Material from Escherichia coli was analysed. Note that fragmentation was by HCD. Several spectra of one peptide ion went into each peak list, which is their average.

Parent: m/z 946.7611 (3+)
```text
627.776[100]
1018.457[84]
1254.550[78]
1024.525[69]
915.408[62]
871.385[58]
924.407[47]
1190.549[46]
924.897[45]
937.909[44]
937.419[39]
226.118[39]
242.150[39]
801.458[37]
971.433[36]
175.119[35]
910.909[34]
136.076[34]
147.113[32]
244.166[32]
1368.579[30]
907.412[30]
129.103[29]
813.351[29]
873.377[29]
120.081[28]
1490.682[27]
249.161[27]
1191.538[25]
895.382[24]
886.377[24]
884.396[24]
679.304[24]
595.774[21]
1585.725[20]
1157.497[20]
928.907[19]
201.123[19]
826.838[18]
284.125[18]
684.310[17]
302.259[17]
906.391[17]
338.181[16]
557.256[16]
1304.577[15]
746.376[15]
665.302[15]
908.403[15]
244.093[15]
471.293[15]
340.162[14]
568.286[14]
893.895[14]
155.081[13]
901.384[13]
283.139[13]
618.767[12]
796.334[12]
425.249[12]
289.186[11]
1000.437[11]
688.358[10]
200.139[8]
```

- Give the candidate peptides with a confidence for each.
  FGQHSWQFPQGGINPGESAEQAM[Oxidation]YR
How sure: 0.99
Next best: none close

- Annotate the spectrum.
  imm F at 120.081; imm Y at 136.076; y1 at 175.119; PQG internal at 283.139; PGE internal at 284.125; y2 at 338.181; PQGG internal at 340.162; b5 at 557.256; y11-CH4SO 2+ at 595.774; y11-H2O 2+ at 618.767; y11 2+ at 627.776; b12 2+ at 679.304; y5 at 684.310; y6-NH3 at 796.334; y6 at 813.351; b7 at 871.385; y7 at 884.396; y17 2+ at 910.909; y8 at 971.433; b8-H2O at 1000.437; b8 at 1018.457; y10 at 1157.497; y11-CH4SO at 1190.549; y11-CH4SO isotope at 1191.538; y11 at 1254.550; y12-CH4SO at 1304.577; y12 at 1368.579

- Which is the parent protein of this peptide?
  RNA pyrophosphohydrolase (rppH, P0A776), residues 28 to 52.

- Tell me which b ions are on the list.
  b5, b7, b8 and b12.

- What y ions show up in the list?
  y1, y2, y5, y6, y7, y8, y10, y11, y12 and y17.